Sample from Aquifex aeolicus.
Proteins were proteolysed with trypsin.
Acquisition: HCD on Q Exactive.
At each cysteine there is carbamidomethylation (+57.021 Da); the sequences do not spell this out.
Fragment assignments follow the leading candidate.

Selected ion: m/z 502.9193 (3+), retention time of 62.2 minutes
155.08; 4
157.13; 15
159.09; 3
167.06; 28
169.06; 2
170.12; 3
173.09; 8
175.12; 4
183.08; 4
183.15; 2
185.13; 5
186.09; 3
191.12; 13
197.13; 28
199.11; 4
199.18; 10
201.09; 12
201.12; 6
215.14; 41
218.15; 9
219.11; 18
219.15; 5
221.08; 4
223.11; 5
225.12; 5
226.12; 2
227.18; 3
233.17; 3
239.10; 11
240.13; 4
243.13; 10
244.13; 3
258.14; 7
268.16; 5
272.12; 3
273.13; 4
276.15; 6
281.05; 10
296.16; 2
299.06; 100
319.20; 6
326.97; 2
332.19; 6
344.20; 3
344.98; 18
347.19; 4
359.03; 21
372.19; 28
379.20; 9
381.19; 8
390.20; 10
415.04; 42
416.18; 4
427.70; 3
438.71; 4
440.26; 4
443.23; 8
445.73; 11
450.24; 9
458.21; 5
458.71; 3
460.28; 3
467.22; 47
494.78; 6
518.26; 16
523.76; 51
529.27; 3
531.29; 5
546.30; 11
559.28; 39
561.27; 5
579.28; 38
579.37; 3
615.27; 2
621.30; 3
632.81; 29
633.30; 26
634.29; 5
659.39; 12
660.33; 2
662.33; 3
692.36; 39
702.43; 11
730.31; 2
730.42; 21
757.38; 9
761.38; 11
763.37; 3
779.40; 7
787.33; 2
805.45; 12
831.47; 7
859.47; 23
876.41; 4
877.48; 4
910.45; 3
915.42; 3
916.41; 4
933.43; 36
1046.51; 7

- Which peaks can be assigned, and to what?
  y2 +AK = 218.15, y3 +N = 332.19, y5 +GE = 518.26, y7 +KD = 761.38, y7(2+) = 381.19, y8 +D = 876.41, y8(2+) = 438.71, y9 +G = 933.43, y9(2+) = 467.22, y11(2+) +AI = 559.28, y12(2+) +F = 632.81, b2 +EI = 243.13, b3 +F = 390.20, b10 = 1046.51, b10(2+) = 523.76, y2-17 = 201.12, y6-18 = 615.27, y9-18 = 915.42, y9-17 = 916.41, y9-18(2+) = 458.21, y9-17(2+) = 458.71, b2-18 = 225.12, b3-18 = 372.19, b4-18 = 443.23, b11-18(2+) = 579.28, a2 = 215.14, internal GDKD = 416.18

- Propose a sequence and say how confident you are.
  EIFAIGDKDGENAK
Assignment confidence: confident
Further peaks fit a co-eluting peptide: RLFELAEK, 2+, precursor 503.29. Ions: y2 = 276.15, y3 = 347.19, y4 = 460.28, b4 = 546.30, b5 = 659.39, b6 = 730.42, b7 = 859.47